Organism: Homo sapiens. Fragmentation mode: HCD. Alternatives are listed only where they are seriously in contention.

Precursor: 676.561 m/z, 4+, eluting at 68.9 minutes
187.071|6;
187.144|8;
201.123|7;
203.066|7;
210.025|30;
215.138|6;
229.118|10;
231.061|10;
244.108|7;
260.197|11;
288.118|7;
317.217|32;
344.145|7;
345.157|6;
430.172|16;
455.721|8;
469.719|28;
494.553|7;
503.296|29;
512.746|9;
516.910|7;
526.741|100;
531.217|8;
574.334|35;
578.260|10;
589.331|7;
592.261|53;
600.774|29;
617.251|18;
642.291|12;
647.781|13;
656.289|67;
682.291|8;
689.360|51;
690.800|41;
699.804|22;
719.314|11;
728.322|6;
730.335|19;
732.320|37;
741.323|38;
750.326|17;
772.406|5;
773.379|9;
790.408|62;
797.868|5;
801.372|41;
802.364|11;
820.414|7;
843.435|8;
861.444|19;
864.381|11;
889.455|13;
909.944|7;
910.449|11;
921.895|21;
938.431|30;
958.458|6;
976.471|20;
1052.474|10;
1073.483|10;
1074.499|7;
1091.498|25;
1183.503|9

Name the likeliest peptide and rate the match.
1. SDREEIAHNMQSTLDDATDAWGIK	99%

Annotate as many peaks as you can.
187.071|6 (internal DA);
187.144|8 (internal TL-CO);
201.123|7 (internal LD-CO);
203.066|7 (b2);
210.025|30 (unknown);
215.138|6 (internal TL);
229.118|10 (internal LD);
231.061|10 (internal DD);
244.108|7 (internal WG);
260.197|11 (y2);
288.118|7 (internal DAT);
317.217|32 (y3);
344.145|7 (internal LDD);
345.157|6 (unknown);
430.172|16 (internal DAWG);
455.721|8 (unknown);
469.719|28 (b8++);
494.553|7 (unknown);
503.296|29 (y4);
512.746|9 (unknown);
516.910|7 (unknown);
526.741|100 (b9++);
531.217|8 (unknown);
574.334|35 (y5);
578.260|10 (unknown);
589.331|7 (unknown);
592.261|53 (b10++);
600.774|29 (unknown);
617.251|18 (b5);
642.291|12 (unknown);
647.781|13 (b11-NH3++);
656.289|67 (b11++);
682.291|8 (unknown);
689.360|51 (y6);
690.800|41 (b12-H2O++);
699.804|22 (b12++);
719.314|11 (unknown);
728.322|6 (unknown);
730.335|19 (b6);
732.320|37 (unknown);
741.323|38 (b13-H2O++);
750.326|17 (b13++);
772.406|5 (unknown);
773.379|9 (y7-NH3);
790.408|62 (y7);
797.868|5 (b14-H2O++);
801.372|41 (b7);
802.364|11 (unknown);
820.414|7 (unknown);
843.435|8 (y8-H2O);
861.444|19 (y8);
864.381|11 (b15++);
889.455|13 (unknown);
909.944|7 (unknown);
910.449|11 (unknown);
921.895|21 (b16++);
938.431|30 (b8);
958.458|6 (y9-H2O);
976.471|20 (y9);
1052.474|10 (b9);
1073.483|10 (y10-H2O);
1074.499|7 (unknown);
1091.498|25 (y10);
1183.503|9 (b10)

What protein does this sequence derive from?
Stomatin (STOM, P27105), residues 165 to 188.

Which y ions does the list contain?
y2, y3, y4, y5, y6, y7, y8, y9 and y10.

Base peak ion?
The m/z 526.741 peak is b9++, meaning the first 9 residues (SDREEIAHN), charge 2+.